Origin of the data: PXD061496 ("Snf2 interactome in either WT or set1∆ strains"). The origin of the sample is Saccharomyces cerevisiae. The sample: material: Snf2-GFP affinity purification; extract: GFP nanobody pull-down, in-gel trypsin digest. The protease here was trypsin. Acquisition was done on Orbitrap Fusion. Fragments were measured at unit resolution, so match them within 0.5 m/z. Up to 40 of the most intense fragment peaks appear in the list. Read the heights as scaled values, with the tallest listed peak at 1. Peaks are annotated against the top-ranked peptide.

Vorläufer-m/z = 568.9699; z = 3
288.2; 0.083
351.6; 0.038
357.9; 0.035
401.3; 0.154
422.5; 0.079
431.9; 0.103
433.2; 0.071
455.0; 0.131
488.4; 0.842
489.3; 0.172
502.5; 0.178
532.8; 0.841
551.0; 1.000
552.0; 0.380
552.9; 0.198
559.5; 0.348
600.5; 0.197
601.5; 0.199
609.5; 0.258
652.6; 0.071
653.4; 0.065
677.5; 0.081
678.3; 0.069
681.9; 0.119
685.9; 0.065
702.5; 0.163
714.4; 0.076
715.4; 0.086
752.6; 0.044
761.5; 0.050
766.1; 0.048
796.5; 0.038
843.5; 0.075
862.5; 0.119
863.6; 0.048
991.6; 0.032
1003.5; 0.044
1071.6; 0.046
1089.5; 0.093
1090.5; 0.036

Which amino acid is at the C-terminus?
Arginine [R].

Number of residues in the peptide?
Length: 14 residues.

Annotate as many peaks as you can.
[(288.2, "y2 +LR"), (601.5, "y5 +NKA"), (715.4, "y6 +N"), (843.5, "y7 +Q"), (422.5, "y7++"), (600.5, "b5"), (862.5, "b7 +FD"), (431.9, "b7++"), (766.1, "b13++"), (863.6, "b7 iso1")]

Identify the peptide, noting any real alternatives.
TQKEIFDQNNKALR [0.99]

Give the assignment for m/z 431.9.
That's b7++ at m/z 431.9, in other words the first 7 residues (TQKEIFD), charge 2+.

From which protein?
Anaphase-promoting complex subunit CDC16 (CDC16, P09798), residues 803 to 816.

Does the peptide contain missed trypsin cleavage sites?
2, namely after K3 and K11.